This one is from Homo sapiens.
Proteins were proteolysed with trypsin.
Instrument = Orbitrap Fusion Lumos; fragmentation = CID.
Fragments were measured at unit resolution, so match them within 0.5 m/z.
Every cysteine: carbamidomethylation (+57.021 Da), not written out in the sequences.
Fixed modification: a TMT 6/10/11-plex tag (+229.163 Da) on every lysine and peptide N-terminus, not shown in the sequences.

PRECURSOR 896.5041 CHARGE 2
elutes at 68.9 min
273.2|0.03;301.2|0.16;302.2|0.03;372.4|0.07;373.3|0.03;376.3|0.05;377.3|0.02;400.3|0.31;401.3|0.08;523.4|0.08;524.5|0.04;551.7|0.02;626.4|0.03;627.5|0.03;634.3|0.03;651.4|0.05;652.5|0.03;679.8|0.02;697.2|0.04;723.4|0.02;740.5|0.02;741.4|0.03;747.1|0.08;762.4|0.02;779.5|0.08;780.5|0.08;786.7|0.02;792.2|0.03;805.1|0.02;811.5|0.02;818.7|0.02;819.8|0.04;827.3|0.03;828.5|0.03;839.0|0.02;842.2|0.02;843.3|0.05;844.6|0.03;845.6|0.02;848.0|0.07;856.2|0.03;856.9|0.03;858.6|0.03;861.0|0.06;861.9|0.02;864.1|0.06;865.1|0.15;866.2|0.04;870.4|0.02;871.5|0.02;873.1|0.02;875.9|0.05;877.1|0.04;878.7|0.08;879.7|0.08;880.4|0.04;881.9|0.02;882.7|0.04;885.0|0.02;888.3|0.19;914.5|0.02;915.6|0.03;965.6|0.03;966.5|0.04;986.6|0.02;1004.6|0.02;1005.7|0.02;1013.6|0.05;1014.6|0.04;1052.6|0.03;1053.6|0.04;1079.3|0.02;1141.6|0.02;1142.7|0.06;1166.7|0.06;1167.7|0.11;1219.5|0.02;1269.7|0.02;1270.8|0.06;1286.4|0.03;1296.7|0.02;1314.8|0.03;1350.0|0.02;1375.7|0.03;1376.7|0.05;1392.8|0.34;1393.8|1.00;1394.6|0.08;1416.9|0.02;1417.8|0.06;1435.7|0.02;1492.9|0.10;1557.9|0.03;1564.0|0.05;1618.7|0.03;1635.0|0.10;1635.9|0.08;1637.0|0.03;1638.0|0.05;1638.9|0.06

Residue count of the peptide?
12 amino acid residues.

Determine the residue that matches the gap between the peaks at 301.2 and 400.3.
The separation is 99.1, consistent with valine (V) at residue mass 99.1.

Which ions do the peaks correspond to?
376.3 = y1 +K | 523.4 = y2 +F | 651.4 = y3 +Q | 779.5 = y4 +Q | 878.7 = y5 +V | 965.6 = y6 +S | 1052.6 = y7 +S | 1166.7 = y8 +N | 1392.8 = y10 +PE | 301.2 = b1 +A | 400.3 = b2 +V | 626.4 = b4 +PE | 740.5 = b5 +N | 914.5 = b7 +SS | 1013.6 = b8 +V | 1141.6 = b9 +Q | 1269.7 = b10 +Q | 1416.9 = b11 +F | 723.4 = b5-NH3 | 273.2 = a1 | 372.4 = a2 | 888.3 = precursor-NH3²⁺ | 401.3 = b2 13C | 652.5 = y3 13C

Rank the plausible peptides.
AVPENSSVQQFK
Confidence in the match: 99%